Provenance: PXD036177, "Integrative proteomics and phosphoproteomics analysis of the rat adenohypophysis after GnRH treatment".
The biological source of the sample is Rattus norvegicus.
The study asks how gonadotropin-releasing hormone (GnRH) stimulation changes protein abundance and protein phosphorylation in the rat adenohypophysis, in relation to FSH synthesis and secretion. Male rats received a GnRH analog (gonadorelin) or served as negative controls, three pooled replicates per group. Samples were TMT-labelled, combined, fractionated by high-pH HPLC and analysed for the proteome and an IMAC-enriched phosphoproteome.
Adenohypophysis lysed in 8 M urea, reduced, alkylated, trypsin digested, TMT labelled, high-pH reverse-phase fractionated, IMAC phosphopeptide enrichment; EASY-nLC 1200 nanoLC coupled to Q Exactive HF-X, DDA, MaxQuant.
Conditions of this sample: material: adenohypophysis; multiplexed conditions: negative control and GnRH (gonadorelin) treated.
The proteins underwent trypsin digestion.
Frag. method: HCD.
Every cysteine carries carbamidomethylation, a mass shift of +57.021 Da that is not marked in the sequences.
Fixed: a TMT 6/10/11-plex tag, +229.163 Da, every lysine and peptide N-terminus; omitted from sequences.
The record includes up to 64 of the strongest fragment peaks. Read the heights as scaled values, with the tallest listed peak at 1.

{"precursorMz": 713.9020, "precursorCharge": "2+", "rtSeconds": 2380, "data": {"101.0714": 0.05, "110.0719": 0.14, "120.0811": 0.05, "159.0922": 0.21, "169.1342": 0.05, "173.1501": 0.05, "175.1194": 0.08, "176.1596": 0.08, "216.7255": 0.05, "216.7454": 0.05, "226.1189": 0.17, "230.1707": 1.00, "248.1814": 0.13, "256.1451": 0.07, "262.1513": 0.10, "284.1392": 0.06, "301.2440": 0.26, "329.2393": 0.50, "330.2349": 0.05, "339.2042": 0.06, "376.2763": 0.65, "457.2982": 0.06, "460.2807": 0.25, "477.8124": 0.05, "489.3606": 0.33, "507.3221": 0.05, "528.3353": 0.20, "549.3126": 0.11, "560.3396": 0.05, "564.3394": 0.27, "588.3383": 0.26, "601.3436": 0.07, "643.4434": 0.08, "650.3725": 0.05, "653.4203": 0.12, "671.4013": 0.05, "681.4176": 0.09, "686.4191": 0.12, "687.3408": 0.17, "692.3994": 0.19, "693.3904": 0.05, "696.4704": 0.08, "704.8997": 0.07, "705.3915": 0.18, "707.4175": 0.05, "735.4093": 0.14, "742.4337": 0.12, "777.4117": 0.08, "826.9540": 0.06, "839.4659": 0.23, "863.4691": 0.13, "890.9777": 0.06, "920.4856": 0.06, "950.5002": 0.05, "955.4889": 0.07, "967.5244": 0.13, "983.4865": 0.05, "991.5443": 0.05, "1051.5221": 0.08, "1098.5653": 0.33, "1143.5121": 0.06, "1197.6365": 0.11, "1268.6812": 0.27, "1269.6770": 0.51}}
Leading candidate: VMQFQGMK, 0.99
Formula: C58[13C]8H109N13[15N]2O15S2; Calculated mass: 1425.7878 Da; Error: +1.1 ppm; Matched intensity: 53%; Bond coverage: 7 of 7; Protein match: Legumain (Lgmn, Q9R0J8)
Fragment annotation: imm Q = 101.0714; imm F = 120.0811; intact tag = 230.1707; a1 = 301.2440; b1 = 329.2393; y1 = 376.2763; b2 = 460.2807; y2 = 507.3221; a3 = 560.3396; y3 = 564.3394; b3 = 588.3383; y4 = 692.3994; p-18^2 = 704.8997; p-17^2 = 705.3915; a4 = 707.4175; b4 = 735.4093; y5 = 839.4659; b5 = 863.4691; b6 = 920.4856; y6-17 = 950.5002; y6 = 967.5244; b7 = 1051.5221; y7 = 1098.5653